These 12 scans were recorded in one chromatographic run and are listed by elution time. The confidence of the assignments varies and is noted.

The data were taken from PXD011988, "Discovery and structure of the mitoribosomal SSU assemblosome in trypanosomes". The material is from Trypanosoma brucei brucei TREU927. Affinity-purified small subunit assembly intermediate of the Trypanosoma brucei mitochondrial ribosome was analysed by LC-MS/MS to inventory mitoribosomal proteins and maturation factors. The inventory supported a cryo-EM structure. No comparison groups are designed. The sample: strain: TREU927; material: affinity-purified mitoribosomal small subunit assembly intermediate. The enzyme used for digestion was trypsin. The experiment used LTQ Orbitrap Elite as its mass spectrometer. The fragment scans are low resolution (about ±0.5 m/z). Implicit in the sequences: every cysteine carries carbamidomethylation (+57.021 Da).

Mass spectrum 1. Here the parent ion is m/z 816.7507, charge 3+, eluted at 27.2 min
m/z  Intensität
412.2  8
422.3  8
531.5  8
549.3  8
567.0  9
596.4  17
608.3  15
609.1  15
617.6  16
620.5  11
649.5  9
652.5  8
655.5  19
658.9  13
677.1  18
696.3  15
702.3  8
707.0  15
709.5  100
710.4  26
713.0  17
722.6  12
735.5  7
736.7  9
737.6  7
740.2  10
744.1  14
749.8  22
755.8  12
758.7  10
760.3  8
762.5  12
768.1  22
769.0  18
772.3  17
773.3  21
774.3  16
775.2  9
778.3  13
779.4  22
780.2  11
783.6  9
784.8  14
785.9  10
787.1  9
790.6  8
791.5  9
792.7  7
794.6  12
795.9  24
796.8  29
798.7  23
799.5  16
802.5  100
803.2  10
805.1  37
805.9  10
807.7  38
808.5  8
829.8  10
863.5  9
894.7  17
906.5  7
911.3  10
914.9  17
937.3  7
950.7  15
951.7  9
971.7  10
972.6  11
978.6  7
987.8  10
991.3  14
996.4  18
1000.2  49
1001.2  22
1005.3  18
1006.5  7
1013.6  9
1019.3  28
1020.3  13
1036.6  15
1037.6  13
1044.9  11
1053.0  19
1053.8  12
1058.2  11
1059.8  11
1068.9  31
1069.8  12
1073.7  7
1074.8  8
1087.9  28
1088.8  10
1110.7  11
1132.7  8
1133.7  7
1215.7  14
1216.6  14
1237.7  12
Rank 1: not identified
Measured neutral mass: 2447.230 Da

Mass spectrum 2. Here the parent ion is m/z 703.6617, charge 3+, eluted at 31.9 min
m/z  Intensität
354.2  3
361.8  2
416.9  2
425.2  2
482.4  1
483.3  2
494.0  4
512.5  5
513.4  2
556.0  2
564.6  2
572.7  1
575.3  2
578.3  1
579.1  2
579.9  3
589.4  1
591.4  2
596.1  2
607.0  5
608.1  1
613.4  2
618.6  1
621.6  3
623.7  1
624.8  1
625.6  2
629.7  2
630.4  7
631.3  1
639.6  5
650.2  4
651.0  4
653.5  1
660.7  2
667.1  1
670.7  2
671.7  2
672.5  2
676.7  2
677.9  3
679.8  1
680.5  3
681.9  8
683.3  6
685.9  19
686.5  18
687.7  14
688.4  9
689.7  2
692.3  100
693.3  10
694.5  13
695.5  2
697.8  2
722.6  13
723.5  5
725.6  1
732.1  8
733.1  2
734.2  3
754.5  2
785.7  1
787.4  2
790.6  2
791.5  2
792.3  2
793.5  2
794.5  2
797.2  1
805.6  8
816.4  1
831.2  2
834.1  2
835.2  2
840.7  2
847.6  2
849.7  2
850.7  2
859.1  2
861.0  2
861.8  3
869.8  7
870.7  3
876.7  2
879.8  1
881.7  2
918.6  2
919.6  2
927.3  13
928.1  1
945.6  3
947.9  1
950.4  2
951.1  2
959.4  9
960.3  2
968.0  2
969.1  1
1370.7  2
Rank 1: no reliable match
Measured neutral mass: 2107.963 Da

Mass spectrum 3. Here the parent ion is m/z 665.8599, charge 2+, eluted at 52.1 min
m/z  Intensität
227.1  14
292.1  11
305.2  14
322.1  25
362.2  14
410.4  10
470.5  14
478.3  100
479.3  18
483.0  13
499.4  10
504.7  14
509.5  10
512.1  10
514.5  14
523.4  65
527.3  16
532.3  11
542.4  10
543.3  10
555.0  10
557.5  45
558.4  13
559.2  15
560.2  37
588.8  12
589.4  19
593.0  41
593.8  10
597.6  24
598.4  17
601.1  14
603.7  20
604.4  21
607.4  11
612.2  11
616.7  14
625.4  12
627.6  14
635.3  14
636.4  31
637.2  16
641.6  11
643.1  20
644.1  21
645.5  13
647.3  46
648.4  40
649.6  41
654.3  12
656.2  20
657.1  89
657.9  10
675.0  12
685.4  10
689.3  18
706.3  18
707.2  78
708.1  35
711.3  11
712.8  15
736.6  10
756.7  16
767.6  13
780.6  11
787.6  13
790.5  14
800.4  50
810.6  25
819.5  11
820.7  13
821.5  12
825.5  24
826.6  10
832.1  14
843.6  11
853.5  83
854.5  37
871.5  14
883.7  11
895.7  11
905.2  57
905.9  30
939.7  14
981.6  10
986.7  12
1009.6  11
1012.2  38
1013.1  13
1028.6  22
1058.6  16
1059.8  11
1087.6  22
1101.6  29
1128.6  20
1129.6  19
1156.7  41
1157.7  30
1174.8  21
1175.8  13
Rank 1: VIYQVVEGVFR plus a sodium ion in place of a proton (+21.982 Da), site not determined
Probability: 90%
Measured neutral mass: 1329.705 Da
Interpreted peaks: 305.2 (y2-NH3) | 322.1 (y2) | 478.3 (y4) | 479.3 (y4 iso1) | 560.2 (y9^2) | 657.1 (p-H2O^2) | 685.4 (b6-NH3) | 853.5 (b7) | 854.5 (b7 iso1) | 1009.6 (b9) | 1156.7 (b10) | 1157.7 (b10 iso1)

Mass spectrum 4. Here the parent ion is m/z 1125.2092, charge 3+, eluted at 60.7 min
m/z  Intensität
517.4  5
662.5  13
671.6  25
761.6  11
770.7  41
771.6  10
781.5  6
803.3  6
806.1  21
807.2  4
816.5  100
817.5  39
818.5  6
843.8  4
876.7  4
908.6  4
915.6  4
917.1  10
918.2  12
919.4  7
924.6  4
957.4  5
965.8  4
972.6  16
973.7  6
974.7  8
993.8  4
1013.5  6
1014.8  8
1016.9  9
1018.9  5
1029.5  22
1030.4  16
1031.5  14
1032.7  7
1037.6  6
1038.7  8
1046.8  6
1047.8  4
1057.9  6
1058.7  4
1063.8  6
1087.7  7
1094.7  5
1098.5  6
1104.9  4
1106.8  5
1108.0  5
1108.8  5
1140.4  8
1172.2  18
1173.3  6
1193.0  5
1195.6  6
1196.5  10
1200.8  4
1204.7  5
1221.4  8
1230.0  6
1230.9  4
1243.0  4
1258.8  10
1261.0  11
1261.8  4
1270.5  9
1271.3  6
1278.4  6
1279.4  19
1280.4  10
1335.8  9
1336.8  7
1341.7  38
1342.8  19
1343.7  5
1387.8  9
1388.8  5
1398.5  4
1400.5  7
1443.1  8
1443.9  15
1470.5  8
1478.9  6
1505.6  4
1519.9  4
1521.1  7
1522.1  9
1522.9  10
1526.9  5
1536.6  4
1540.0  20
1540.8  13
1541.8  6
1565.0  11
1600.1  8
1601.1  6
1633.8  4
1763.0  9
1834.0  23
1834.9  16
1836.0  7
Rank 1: IMGWSEDLVKVEMDEAPTPN[Deamidated]TGGVPSDTAAVR
Probability: 85%
Alternatives: none of these 15%
Chemical formula: C144H229N37O52S2; Calculated mass: 3372.5854 Da; Measured neutral mass: 3372.606 Da
Interpreted peaks: 517.4 (y5) | 770.7 (y16^2) | 816.5 (y8) | 817.5 (y8 iso1) | 915.6 (y9) | 972.6 (y10) | 973.7 (y10 iso1) | 1013.5 (b9-H2O) | 1016.9 (b18^2) | 1029.5 (y11) | 1030.4 (y11 iso1) | 1108.0 (y22^2) | 1172.2 (y23^2) | 1258.8 (b11) | 1278.4 (y25^2) | 1335.8 (y26^2) | 1387.8 (b12) | 1388.8 (b12 iso1) | 1400.5 (y27^2) | 1443.9 (y28^2 or y15) | 1633.8 (b14) | 1763.0 (b15) | 1834.0 (b16) | 1834.9 (b16 iso1)

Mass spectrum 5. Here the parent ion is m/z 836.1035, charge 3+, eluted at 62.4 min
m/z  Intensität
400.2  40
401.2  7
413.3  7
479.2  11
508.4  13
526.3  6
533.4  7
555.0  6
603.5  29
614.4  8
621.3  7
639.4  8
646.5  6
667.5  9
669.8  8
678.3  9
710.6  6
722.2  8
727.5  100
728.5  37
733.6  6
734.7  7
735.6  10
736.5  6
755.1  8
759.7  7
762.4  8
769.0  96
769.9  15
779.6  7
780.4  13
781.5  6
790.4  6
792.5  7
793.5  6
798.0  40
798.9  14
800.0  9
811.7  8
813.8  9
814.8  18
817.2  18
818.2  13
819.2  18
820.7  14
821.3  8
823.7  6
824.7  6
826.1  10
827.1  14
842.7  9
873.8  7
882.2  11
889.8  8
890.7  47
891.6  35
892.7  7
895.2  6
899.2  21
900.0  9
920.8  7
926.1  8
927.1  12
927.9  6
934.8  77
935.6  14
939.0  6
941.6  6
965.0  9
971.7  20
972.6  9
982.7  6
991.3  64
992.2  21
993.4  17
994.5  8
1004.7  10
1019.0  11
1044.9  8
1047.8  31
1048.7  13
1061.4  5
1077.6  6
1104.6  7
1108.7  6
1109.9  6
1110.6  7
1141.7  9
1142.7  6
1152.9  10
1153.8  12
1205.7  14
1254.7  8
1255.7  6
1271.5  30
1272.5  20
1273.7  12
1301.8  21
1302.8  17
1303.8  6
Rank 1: not identified
Measured neutral mass: 2505.289 Da

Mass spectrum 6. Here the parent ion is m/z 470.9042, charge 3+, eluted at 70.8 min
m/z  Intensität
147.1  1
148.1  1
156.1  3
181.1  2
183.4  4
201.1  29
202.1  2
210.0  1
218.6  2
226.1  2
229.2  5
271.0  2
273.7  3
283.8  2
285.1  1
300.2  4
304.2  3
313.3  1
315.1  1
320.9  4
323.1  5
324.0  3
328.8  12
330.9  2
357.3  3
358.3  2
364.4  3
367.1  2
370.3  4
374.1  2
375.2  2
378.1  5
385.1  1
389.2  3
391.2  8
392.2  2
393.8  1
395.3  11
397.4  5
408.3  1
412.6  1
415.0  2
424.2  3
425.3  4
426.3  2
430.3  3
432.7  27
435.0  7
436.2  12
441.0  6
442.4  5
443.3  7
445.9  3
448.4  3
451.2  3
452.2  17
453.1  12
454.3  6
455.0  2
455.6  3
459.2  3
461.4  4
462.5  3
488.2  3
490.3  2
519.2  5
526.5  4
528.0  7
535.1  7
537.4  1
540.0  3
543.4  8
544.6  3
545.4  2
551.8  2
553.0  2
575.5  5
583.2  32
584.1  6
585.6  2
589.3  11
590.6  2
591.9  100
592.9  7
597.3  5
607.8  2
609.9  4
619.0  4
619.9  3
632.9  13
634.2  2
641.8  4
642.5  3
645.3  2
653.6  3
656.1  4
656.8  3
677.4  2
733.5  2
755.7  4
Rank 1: DINCDVLLALVK + a calcium ion in place of two protons (+37.947 Da) (site open)
Probability: 90%
Measured neutral mass: 1409.691 Da
Interpreted peaks: 201.1 (a2) | 328.8 (y6^2) | 430.3 (y4) | 543.4 (y5) | 583.2 (b10^2) | 591.9 (y10^2) | 632.9 (b11^2) | 656.1 (b5)

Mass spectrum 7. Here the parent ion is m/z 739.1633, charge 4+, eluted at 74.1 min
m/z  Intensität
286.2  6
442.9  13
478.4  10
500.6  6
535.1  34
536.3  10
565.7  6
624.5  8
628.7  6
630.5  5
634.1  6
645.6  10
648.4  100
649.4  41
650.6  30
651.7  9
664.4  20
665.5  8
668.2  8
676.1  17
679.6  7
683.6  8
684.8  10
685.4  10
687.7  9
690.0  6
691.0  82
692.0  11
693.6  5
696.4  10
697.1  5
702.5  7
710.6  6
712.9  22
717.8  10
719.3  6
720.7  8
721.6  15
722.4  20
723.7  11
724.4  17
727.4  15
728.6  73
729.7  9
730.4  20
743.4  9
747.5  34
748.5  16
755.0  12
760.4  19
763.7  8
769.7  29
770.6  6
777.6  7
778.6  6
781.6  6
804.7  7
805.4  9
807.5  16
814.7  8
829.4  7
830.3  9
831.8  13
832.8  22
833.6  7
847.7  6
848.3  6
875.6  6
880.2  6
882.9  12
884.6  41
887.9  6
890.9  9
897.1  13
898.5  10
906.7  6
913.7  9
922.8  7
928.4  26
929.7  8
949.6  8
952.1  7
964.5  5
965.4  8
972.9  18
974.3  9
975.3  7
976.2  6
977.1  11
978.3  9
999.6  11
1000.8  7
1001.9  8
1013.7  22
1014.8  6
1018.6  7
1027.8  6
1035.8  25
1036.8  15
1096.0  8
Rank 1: no peptide assigned
Measured neutral mass: 2952.624 Da

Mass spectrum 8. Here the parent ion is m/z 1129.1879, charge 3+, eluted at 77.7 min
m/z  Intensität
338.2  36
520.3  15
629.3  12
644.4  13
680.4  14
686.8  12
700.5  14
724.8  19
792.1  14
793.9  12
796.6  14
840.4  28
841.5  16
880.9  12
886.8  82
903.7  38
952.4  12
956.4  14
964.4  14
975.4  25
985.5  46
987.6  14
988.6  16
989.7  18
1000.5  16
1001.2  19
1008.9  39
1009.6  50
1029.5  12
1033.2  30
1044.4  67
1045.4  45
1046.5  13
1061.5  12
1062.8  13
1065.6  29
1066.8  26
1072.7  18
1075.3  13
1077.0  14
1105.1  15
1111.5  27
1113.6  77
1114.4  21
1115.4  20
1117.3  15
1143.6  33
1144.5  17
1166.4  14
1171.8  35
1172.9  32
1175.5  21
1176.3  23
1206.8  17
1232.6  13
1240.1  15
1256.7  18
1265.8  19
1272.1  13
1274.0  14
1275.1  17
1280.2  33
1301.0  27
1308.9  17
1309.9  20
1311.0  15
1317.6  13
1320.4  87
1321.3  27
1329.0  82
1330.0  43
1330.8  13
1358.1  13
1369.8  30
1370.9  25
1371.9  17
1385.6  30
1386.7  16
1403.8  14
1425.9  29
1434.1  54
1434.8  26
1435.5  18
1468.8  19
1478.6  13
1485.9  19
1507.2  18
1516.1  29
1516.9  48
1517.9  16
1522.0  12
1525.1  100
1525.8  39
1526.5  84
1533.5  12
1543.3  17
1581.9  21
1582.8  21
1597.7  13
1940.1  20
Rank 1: AVFDSPLPPLPCDGSVNPDLLVGFSHYDYR with a calcium ion in place of two protons (+37.947 Da) (unlocalised)
Probability: 40%
Alternatives: none of these 60%
Measured neutral mass: 3384.542 Da
Interpreted peaks: 338.2 (y2) | 520.3 (b5) | 796.6 (b15^2) | 840.4 (y6) | 841.5 (y6 iso1) | 956.4 (y25^3) | 985.5 (y26^3) | 987.6 (y7) | 1008.9 (b19^2) | 1044.4 (y8) | 1045.4 (y8 iso1) | 1065.6 (b20^2) | 1072.7 (y28^3) | 1143.6 (y9) | 1144.5 (y9 iso1) | 1171.8 (b22^2) | 1175.5 (y20^2) | 1256.7 (y10) | 1274.0 (b24^2) | 1280.2 (y22^2) | 1317.6 (b25^2) | 1329.0 (y23^2) | 1369.8 (y11) | 1370.9 (y11 iso1) | 1385.6 (b26^2 or y24^2) | 1434.1 (y25^2) | 1525.1 (b28^2) | 1581.9 (y13) | 1582.8 (y13 iso1)

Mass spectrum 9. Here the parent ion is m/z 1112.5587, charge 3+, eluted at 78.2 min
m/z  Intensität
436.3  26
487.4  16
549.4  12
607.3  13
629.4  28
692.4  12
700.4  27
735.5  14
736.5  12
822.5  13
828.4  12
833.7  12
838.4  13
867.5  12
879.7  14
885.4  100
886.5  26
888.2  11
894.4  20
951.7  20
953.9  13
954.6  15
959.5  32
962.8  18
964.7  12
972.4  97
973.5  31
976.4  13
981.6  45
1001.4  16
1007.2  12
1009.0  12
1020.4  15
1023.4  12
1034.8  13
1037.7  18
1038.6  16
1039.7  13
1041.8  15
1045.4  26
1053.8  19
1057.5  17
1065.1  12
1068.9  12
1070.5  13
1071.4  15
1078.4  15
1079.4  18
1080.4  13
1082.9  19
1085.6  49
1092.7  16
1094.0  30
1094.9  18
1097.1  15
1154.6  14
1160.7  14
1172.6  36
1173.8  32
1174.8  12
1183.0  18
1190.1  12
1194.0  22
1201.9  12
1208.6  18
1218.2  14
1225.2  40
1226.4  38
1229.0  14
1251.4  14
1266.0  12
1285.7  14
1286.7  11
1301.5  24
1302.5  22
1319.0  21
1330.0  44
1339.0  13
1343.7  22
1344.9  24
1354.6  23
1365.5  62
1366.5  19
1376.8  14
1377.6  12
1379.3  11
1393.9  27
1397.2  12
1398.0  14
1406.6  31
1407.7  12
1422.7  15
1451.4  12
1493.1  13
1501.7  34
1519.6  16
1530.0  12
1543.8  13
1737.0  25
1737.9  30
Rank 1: unknown
Measured neutral mass: 3334.654 Da

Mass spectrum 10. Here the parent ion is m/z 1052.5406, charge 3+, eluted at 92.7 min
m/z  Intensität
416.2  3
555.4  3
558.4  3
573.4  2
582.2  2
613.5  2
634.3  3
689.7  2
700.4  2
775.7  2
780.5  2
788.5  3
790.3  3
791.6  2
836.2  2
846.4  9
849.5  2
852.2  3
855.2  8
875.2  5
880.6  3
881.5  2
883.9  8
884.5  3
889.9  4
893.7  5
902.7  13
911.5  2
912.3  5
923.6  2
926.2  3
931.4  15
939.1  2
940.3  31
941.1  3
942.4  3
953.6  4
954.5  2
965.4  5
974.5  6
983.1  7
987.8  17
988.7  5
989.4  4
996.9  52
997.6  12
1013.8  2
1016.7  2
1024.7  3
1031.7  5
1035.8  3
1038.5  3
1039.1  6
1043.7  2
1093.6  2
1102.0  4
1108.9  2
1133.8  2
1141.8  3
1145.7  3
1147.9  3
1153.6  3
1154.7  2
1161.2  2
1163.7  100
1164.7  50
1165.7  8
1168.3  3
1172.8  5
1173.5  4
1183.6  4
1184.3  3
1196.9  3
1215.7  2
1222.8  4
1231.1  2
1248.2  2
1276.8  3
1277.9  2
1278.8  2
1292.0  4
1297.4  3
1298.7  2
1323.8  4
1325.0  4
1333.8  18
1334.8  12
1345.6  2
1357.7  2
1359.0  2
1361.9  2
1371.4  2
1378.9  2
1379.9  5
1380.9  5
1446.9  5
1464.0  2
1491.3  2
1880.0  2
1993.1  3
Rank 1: DAEN[Deamidated]LAAMHAELILDTLGIPIYTDSALQR
Probability: 75%
Alternatives: none of these 25%
Measured neutral mass: 3154.600 Da
Interpreted peaks: 416.2 (y3) | 790.3 (y7) | 846.4 (b16-H2O^2) | 855.2 (b16^2) | 931.4 (b18-H2O^2) | 940.3 (b18^2) | 953.6 (y8) | 987.8 (b19-H2O^2) | 996.9 (b19^2) | 1145.7 (y10-H2O) | 1163.7 (y10) | 1164.7 (y10 iso1) | 1276.8 (y11) | 1277.9 (y11 iso1) | 1333.8 (y12) | 1334.8 (y12 iso1) | 1446.9 (y13) | 1491.3 (b28^2) | 1880.0 (b18) | 1993.1 (b19)

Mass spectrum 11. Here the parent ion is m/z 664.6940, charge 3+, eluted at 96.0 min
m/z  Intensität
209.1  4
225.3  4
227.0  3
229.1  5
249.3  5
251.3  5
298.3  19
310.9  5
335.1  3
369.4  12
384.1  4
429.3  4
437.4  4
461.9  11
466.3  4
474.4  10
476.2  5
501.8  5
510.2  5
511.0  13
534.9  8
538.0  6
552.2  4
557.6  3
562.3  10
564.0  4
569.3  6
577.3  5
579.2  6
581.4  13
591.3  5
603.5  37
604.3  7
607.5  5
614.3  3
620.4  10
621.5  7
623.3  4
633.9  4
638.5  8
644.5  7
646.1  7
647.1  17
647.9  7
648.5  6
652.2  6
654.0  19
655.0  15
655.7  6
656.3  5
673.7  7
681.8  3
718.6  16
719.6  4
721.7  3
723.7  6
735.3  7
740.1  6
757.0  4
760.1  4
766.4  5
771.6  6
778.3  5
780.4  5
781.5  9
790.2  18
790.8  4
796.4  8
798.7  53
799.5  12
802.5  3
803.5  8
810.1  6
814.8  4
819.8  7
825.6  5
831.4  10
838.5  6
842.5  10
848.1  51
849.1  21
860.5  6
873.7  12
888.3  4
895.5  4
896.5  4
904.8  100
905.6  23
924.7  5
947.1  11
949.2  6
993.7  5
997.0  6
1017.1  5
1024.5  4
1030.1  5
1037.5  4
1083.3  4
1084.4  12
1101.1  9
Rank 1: AILVQDLSSVIIDELEGR, carrying a sodium ion in place of a proton (+21.982 Da) at an undetermined site
Probability: 25%
Alternatives: none of these 75%
Measured neutral mass: 1991.060 Da
Interpreted peaks: 298.3 (b3) | 369.4 (a4) | 474.4 (y4) | 581.4 (b11^2) | 603.5 (y5) | 718.6 (y6) | 719.6 (y6 iso1) | 798.7 (y14^2) | 831.4 (y7) | 848.1 (y15^2) | 904.8 (y16^2)

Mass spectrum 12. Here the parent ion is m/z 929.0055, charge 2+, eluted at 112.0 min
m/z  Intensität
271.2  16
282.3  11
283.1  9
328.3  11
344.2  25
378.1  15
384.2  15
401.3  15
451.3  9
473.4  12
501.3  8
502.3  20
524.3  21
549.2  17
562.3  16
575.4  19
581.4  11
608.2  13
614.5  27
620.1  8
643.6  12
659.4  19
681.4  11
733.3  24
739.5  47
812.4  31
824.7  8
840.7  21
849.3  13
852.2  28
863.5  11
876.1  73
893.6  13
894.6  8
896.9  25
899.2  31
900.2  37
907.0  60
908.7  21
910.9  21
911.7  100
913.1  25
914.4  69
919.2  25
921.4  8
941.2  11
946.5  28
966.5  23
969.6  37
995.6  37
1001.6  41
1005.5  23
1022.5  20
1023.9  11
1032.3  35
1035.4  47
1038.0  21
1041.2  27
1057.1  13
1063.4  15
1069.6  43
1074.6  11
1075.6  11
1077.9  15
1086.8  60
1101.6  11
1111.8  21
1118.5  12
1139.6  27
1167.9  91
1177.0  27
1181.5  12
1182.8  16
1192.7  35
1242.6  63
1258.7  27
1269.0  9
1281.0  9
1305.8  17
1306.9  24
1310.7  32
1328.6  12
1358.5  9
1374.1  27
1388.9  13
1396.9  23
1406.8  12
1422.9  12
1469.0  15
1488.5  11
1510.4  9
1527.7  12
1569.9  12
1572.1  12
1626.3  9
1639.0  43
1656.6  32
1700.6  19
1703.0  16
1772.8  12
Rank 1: SLSLEELVEAVTLYLR + a sodium ion in place of a proton (+21.982 Da) (site open)
Probability: 40%
Alternatives: none of these 60%
Measured neutral mass: 1855.996 Da
Interpreted peaks: 271.2 (y2-NH3 or b3-NH3) | 401.3 (b4) | 451.3 (y3) | 524.3 (a5) | 681.4 (b6) | 893.6 (b8) | 894.6 (b8 iso1) | 946.5 (y8-H2O) | 1022.5 (b9) | 1075.6 (b10-H2O) | 1192.7 (b11) | 1305.8 (y11) | 1406.8 (b13) | 1569.9 (y13 or b14) | 1656.6 (y14)